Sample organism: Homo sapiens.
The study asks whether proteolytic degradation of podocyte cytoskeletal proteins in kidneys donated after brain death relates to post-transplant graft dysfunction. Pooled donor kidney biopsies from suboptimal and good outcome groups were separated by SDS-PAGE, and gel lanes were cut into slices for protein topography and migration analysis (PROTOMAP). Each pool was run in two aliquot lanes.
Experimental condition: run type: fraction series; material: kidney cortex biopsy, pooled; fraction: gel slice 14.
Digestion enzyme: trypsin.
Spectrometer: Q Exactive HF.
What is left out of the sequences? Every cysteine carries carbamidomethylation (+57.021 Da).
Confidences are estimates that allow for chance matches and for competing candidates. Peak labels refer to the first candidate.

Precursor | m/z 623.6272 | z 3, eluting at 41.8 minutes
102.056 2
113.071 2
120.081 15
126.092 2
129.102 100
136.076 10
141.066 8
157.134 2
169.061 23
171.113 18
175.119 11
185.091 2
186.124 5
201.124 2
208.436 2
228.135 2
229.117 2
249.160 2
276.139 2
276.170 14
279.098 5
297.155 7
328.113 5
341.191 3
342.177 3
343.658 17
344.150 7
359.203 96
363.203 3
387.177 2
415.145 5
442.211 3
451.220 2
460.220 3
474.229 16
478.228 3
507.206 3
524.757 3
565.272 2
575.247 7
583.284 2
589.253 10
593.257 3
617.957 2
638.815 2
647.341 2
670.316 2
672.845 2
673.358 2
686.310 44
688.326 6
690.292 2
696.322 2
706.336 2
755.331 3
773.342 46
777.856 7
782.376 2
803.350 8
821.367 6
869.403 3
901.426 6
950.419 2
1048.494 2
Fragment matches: {"175.119": "y1 +R", "359.203": "y3 +PS", "474.229": "y4 +D", "589.253": "y5 +D", "686.310": "y6 +P", "343.658": "y6++", "773.342": "y7 +S", "387.177": "y7++", "451.220": "y8++ +K", "1048.494": "y9 +F", "524.757": "y9++", "638.815": "y11++ +LD", "696.322": "y12++ +D", "777.856": "y13++ +Y", "478.228": "b4", "593.257": "b5 +D", "706.336": "b6 +L", "821.367": "b7 +D", "341.191": "y3-H2O", "342.177": "y3-NH3", "755.331": "y7-H2O", "169.061": "b2-H2O", "297.155": "b3-H2O", "460.220": "b4-H2O", "575.247": "b5-H2O", "688.326": "b6-H2O", "803.350": "b7-H2O", "950.419": "b8-H2O", "583.284": "b10-H2O++", "102.056": "a1", "617.957": "precursor-NH3+++", "185.091": "SP internal", "186.124": "GK internal", "201.124": "DL-CO internal", "229.117": "DL internal", "276.170": "FK internal", "279.098": "YD internal", "328.113": "PDD internal", "363.203": "FKS internal", "415.145": "SPDD internal", "507.206": "YDLD internal", "120.081": "F immonium", "136.076": "Y immonium"}
Leading candidate: [Acetyl]-SGKYDLDFKSPDDPSR
Confidence in the match: 90%
Other contenders: nothing close
Matched intensity: 71%; Cleavages seen: 12 of 15; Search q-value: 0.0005; Measured neutral mass: 1867.860 Da; Order not shown by the fragments: S1-K3, P14-S15